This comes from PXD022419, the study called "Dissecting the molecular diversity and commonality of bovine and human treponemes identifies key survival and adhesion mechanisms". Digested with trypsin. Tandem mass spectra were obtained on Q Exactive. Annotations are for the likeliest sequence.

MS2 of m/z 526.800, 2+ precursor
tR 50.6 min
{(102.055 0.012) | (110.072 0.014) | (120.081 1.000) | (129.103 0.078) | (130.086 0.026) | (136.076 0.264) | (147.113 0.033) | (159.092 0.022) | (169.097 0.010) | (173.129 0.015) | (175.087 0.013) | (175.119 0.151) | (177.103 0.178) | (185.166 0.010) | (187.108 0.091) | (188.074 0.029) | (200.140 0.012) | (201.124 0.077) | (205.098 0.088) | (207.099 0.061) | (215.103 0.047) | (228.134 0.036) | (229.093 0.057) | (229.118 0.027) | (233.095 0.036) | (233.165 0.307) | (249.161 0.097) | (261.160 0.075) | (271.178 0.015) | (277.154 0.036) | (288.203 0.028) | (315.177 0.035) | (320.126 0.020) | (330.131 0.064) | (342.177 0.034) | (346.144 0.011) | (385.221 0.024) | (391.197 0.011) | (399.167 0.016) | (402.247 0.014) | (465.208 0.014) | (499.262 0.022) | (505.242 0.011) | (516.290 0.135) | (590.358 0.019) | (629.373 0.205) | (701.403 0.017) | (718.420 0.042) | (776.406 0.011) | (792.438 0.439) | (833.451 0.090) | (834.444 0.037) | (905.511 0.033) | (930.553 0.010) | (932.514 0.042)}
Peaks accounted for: [(120.081, "imm. F"), (792.438, "y6"), (233.165, "a2"), (136.076, "imm. Y"), (629.373, "y5"), (175.119, "y1"), (516.290, "y4"), (249.161, "int LY-CO"), (261.160, "b2"), (229.093, "int NN"), (228.134, "int IN"), (277.154, "int LY"), (342.177, "int INN"), (288.203, "y2"), (385.221, "y3-NH3"), (499.262, "y4-NH3"), (271.178, "y2-NH3"), (402.247, "y3"), (200.140, "int IN-CO"), (391.197, "int YIN"), (505.242, "int YINN")]
Top candidate: FLYINNIR
How sure: 0.99
Formula: C50H77N13O12 | Share of listed intensity explained: 69% | Backbone bonds with an ion: 6 of 7 | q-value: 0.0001 | Protein match: Histidinol-phosphatase (FUT82_11690, A0A0B7GW58) | Neutral mass: 1051.585 Da | Order taken from the database: F1-L2